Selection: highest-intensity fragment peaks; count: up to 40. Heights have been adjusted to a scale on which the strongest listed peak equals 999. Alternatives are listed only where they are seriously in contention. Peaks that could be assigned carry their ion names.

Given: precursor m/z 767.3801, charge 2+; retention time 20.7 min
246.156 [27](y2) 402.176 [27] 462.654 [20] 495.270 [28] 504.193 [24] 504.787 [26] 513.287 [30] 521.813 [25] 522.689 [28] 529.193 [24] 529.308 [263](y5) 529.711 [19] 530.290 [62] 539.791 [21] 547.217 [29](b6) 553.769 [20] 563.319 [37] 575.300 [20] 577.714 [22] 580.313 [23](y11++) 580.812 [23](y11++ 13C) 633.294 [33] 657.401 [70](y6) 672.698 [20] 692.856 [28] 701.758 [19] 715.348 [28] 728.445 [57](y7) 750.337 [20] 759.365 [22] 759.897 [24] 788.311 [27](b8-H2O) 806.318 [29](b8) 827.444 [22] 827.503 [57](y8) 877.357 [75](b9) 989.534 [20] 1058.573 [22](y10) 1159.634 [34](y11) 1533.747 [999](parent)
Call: DAGMTAC(cam)VAKPVSAR (almost certain)
Modified residues: carbamidomethylation on C7; Formula: C62H108N20O21S2; Calculated monoisotopic mass: 1532.7439 Da; Mass error: +1.1 ppm; Intensity explained: 72%; Bond coverage: 8 of 14; Protein: histidine kinase (CCNA_01777, A0A0H3C7D7); Position in protein: 538-552; Stretches of unproven order: D1-M4, P11-S13, A14-R15

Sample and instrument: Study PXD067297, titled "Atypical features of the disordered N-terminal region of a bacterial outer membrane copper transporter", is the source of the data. Species sampled: Caulobacter vibrioides NA1000. Conditions of this sample: strain: NA1000; medium: PYE. Digest: trypsin. Instrument used: timsTOF Pro.